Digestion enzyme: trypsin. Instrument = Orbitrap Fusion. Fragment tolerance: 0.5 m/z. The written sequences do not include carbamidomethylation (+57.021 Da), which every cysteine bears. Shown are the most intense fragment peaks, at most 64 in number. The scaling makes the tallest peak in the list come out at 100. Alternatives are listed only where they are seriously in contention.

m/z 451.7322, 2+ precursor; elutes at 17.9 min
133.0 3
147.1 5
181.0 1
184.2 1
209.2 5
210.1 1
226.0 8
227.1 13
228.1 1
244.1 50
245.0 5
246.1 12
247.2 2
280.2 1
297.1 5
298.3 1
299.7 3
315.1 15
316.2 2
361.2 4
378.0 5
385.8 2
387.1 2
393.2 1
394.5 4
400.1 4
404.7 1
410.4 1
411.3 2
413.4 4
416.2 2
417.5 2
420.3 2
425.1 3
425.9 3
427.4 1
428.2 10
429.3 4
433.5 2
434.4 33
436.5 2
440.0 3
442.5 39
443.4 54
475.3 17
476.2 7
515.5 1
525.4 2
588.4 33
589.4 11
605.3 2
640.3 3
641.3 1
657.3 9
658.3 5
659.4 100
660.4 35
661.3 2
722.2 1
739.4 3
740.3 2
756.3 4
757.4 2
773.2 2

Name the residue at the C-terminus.
That is lysine (K).

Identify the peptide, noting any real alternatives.
DQALNDVK
Confidence: 0.99

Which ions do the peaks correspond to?
- y(6), 659.4
- b(2), 244.1
- precursor-H2O^2, 442.5
- y(6)+i, 660.4
- y(5), 588.4
- y(4), 475.3
- b(3), 315.1
- b(2)-NH3, 227.1
- y(2), 246.1
- y(5)+i, 589.4
- b(4), 428.2
- b(6), 657.3
- b(2)-H2O, 226.0
- y(4)+i, 476.2
- y(1), 147.1
- b(3)-H2O, 297.1
- b(6)+i, 658.3
- y(3), 361.2
- b(7), 756.3
- b(6)-NH3, 640.3
- b(7)+i, 757.4

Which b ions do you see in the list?
b2, b3, b4, b6 and b7.